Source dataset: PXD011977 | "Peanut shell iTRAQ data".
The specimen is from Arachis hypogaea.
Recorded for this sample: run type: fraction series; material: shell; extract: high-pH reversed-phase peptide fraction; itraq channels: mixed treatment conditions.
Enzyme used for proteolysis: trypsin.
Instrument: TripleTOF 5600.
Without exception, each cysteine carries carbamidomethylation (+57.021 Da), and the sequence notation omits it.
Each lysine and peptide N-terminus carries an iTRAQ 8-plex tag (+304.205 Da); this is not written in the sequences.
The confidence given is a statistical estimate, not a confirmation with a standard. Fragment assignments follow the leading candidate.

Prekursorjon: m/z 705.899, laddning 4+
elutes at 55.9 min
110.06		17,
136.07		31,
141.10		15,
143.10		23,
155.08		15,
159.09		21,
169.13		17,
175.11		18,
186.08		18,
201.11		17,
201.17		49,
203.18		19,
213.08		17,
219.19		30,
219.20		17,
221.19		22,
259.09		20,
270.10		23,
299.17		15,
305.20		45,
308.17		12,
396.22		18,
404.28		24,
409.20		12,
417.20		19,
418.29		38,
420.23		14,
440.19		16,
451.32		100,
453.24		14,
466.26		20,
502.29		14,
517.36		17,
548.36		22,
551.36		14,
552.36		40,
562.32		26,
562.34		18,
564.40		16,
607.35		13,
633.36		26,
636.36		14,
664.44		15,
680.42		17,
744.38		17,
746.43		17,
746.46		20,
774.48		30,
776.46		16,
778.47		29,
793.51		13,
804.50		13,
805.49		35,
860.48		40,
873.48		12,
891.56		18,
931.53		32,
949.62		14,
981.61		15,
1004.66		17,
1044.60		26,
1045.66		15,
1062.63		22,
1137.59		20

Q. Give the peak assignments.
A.
  299.17 AIN internal
  417.20 LSTD internal
  451.32 y1+
  552.36 y2+
  562.34 b2+
  633.36 b3+
  680.42 y3+
  746.46 b4+
  793.51 y4+
  860.48 b5+
  931.53 b6+
  1044.60 b7+

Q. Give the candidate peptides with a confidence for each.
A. WAAINAIGQLSTDLGPDLQTK
Match probability: 99%

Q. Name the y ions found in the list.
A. y1, y2, y3 and y4.

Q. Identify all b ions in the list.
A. b2, b3, b4, b5, b6 and b7.

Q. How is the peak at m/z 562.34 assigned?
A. You are looking at b2+ at m/z 562.34, which corresponds to the first 2 residues (WA), charge 1+.